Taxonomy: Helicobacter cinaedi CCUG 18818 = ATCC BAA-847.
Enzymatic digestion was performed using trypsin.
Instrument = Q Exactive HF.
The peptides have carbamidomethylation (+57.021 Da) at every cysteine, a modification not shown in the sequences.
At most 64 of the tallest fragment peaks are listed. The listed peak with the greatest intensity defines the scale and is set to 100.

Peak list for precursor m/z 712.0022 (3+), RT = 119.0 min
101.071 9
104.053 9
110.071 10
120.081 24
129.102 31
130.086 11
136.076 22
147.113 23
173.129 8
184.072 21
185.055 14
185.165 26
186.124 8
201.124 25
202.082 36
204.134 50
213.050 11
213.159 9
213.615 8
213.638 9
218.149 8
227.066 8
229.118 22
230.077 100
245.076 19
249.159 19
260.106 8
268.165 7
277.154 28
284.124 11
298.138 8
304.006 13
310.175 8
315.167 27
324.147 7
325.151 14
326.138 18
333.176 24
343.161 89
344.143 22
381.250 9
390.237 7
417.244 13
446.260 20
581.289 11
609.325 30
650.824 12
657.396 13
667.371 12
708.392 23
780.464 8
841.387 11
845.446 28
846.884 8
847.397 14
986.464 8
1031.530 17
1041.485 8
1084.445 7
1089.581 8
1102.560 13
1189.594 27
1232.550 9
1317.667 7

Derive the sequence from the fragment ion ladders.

Precursor (3+) at m/z 712.0022: neutral mass 2132.985 Da.

From a start of water plus a proton (19.018), the y ions read from the C-terminal end:
y1 147.113: +128.095 = K
y2 204.134: +57.021 = G
y3 333.176: +129.042 = E
y4 446.260: +113.084 = L/I
y5 609.325: +163.065 = Y
y6 708.392: +99.067 = V
y7 845.446: +137.054 = H
y8 1031.530: +186.084 = W
y9 1102.560: +71.030 = A
y10 1189.594: +87.034 = S
y11 1317.667: +128.073 = Q
MH+ - last y ion: 816.33 = unidentified residues

b series, read from the N-terminus, beginning at a proton (1.007):
b2 230.077: +229.070 = a gap that may be D + N (this step gives no order)
b3 343.161: +113.084 = L/I

b 343.161 plus y 1317.667 differs from the neutral mass plus two protons by 474.17 = unidentified residues

Combined: {229.070}L{474.17}QSAWHVYLEGK. These steps give only the mass of each gap. Read L as L or I.

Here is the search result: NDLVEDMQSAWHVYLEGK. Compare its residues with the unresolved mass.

ND accounts for the 229.070 gap (calc. 229.070).
VEDM accounts for the 474.17 gap (calc. 474.178).
Total: 2132.984 Da calculated, 2132.985 Da from the precursor.

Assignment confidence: high, 99%
Peaks accounted for: 101.071 (Imm-Q), 104.053 (Imm-M), 110.071 (Imm-H), 129.102 (y1-H2O), 130.086 (y1-NH3), 136.076 (Imm-Y), 147.113 (y1), 185.165 (internal-LV-CO), 186.124 (y2-H2O), 201.124 (internal-DL-CO), 202.082 (a2), 204.134 (y2), 213.050 (b2-NH3), 213.159 (internal-LV), 227.066 (internal-ED-H2O), 229.118 (internal-DL), 230.077 (b2), 245.076 (internal-ED), 249.159 (internal-YL-CO), 260.106 (internal-MQ), 277.154 (internal-YL), 315.167 (a3), 324.147 (internal-WH), 325.151 (b3-H2O), 326.138 (b3-NH3), 333.176 (y3), 343.161 (b3), 344.143 (internal-VED), 446.260 (y4), 609.325 (y5), 650.824 (y11-NH3++), 708.392 (y6), 845.446 (y7), 846.884 (y14++), 1031.530 (y8), 1102.560 (y9), 1189.594 (y10), 1317.667 (y11)
Likely interfering peptide: IPNVSGVLVGSASLEMESFAK (3+, m/z 712.37): 218.149 (y2), 581.289 (y5), 667.371 (b7), 780.464 (b8), 1041.485 (y9)